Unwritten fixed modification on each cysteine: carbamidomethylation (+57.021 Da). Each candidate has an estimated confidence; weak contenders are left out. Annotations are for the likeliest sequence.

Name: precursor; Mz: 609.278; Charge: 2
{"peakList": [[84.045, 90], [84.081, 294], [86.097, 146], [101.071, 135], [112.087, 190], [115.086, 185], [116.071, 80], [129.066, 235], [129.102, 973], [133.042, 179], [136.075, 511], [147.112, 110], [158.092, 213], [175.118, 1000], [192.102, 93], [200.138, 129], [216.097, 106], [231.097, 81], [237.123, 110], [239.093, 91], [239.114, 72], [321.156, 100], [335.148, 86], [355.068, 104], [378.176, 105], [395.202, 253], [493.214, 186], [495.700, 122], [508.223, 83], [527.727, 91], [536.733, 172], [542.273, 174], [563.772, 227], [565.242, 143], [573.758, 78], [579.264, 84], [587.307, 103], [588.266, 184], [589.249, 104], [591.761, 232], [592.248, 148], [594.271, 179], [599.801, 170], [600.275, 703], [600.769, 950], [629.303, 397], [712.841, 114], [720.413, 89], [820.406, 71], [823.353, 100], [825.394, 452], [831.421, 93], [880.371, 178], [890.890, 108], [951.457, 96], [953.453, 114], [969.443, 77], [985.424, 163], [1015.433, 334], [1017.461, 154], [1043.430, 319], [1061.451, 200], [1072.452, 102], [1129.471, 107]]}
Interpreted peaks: 175.118: y1; 395.202: y3; 542.273: y4; 629.303: y5; 573.758: y10++; 129.066: b2; 216.097: b3; 589.249: b6; 823.353: b8; 880.371: b9; 1043.430: b10; 158.092: y1-NH3; 321.156: y2-NH3; 378.176: y3-NH3; 825.394: y7-NH3; 985.424: y8-NH3; 493.214: y8-NH3++; 1072.452: y9-NH3; 536.733: y9-NH3++; 1129.471: y10-NH3; 565.242: y10-NH3++; 101.071: a2; 1015.433: a10; 600.275: precursor-H2O++; 112.087: imm. R-NH3; 133.042: imm. C(cam); 136.075: imm. Y
Top hit: AGSCGRSFGYR
Estimated probability: 99%
Other candidates: -
Calculated monoisotopic mass: 1216.5407 Da
Explained intensity: 52%
Bond coverage: 8 of 10
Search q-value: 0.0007
Observed mass: 1216.541 Da
Order taken from the database: C4-R6

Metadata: The study covers Homo sapiens and Mus musculus. The digestion used trypsin. Instrument used: Q Exactive.